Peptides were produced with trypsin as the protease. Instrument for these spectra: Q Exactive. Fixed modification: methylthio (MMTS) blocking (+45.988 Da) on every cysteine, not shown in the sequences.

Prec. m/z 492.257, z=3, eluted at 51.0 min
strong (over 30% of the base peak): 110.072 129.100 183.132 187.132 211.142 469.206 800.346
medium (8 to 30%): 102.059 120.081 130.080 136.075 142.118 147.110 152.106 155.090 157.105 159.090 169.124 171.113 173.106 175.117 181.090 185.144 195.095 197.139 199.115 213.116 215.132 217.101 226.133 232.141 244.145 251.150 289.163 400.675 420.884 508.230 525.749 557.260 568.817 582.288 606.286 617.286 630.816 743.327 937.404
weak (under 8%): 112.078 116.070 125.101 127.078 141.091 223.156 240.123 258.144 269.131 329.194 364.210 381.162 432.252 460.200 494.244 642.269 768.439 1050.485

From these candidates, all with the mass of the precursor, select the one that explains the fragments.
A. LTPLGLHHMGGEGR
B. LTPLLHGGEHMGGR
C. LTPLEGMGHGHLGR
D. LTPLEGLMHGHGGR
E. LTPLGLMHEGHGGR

Final answer: B, LTPLLHGGEHMGGR. For the b and y ions, the match counts are 7 for A, 13 for B, 6 for C, 7 for D and 8 for E.

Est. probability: 99%
Peak assignments: y1 at 175.117, y2 at 232.141, y3 at 289.163, y5 at 557.260, y7 at 743.327, y8 at 800.346, y8++ at 400.675, y9 at 937.404, y9++ at 469.206, y10 at 1050.485, y10++ at 525.749, y11++ at 582.288, y12++ at 630.816, y9-H2O++ at 460.200, imm(H) at 110.072